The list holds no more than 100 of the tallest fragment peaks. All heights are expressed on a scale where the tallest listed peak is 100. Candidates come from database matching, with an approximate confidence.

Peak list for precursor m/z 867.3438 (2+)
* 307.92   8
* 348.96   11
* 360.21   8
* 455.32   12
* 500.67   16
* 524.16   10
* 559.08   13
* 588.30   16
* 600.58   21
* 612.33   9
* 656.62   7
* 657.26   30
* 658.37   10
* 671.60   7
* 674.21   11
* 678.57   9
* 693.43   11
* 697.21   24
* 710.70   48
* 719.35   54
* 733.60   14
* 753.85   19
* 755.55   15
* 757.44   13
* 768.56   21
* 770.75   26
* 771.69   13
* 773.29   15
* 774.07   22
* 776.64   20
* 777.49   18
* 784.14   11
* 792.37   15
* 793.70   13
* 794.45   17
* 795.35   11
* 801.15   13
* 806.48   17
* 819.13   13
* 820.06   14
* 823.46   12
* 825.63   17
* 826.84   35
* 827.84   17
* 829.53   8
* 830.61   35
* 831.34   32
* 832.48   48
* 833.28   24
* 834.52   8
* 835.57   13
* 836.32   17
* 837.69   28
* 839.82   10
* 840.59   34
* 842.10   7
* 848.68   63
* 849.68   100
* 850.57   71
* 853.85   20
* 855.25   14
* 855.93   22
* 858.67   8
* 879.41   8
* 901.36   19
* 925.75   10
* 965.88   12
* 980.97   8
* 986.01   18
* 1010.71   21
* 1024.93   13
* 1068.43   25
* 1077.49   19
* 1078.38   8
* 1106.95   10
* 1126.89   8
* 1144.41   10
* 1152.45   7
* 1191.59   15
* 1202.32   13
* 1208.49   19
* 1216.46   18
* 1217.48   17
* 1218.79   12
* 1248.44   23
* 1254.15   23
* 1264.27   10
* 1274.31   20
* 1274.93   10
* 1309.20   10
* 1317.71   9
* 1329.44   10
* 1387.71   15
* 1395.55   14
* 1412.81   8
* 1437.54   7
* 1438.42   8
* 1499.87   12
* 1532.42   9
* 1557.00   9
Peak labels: 1077.49: y9; 1191.59: y10 +N; 1248.44: y11 +G; 1395.55: y12 +M[Oxidation]; 657.26: b7; 901.36: b9 +PM[Oxidation]; 1274.31: b13; 1437.54: b14 +Y; 658.37: b7 isotope; 1078.38: y9 isotope; 1438.42: b14 isotope
Candidates:
* VAPAM[Oxidation]GNPM[Oxidation]DNSGYDY (90%)
Formula: C72H104N18O28S2; Calculated mass: 1732.6709 Da; Precursor mass error: +1.2 ppm; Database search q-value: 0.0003; Protein match: RuBisCO large subunit-binding protein subunit beta, chloroplastic (KP509_32G022500, A0A8T2QS04); Species: Ceratopteris richardii; Precursor neutral mass: 1732.673 Da; Order not shown by the fragments: V1-A4, P8-M9, D10-G13, D15-Y16

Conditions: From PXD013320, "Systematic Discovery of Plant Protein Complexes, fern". Sample species: Ceratopteris richardii. The sample: run type: fraction series; material: frond extract; extract: native extract, size exclusion chromatography. The protein sample was treated with trypsin for digestion. MS/MS acquired on Orbitrap Fusion. Fragments were measured at unit resolution, so match them within 0.5 m/z.